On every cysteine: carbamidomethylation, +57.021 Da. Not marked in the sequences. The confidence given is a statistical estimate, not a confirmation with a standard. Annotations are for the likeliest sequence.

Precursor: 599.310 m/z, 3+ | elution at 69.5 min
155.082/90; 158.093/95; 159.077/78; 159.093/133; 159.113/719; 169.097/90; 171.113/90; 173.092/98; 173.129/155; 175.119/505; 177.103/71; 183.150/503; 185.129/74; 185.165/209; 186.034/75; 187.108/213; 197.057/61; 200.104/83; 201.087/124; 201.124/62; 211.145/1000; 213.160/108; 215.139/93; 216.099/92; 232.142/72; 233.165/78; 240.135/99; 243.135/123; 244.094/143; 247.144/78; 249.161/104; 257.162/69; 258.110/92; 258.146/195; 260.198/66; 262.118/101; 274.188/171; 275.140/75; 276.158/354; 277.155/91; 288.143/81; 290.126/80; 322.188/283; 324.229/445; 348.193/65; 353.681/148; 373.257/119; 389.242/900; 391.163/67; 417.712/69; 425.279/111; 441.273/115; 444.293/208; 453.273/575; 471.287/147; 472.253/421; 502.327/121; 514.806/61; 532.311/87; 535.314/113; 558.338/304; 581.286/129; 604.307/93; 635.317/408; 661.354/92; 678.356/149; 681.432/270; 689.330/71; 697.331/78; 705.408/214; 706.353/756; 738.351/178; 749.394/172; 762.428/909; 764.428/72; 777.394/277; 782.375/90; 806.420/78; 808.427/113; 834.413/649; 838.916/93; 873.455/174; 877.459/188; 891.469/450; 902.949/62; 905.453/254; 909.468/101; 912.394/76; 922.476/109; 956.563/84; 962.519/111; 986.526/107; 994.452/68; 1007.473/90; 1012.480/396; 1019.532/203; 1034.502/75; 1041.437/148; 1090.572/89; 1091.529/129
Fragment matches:
mz,ion
175.119,y1
274.188,y2
373.257,y3
444.293,y4
558.338,y5
705.408,y6
762.428,y7
891.469,y8
962.519,y9
1019.532,y10
1090.572,y11
472.253,b4
635.317,b5
706.353,b6
353.681,b6^2
777.394,b7
834.413,b8
417.712,b8^2
905.453,b9
1034.502,b10
1091.529,b11
158.093,y1-NH3
257.162,y2-NH3
873.455,y8-H2O
689.330,b6-NH3
678.356,a6
749.394,a7
806.420,a8
877.459,a9
200.104,int. AAG
258.110,int. GAE
Assignment: RTVDYAAGAEGFNAVVR
Conf.: 0.99
Modified residues: none
Molecular formula: C78H122N24O25
Explained intensity: 40%
Cleavages seen: 13 of 16
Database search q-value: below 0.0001
Measured neutral mass: 1794.908 Da
Order taken from the database: R1-D4

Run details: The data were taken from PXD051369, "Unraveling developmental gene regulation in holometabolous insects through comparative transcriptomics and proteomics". In terms of species, the sample is from Bombyx mori. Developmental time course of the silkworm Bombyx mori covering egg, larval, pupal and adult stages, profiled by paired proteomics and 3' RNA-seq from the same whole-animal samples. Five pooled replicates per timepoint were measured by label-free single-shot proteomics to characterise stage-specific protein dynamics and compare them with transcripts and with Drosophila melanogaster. Sample conditions: material: whole animal; time: pupa, day 3 post-pupation; stage: pupa. Peptides were produced with trypsin as the protease. Measured on Orbitrap Exploris 480 (HCD).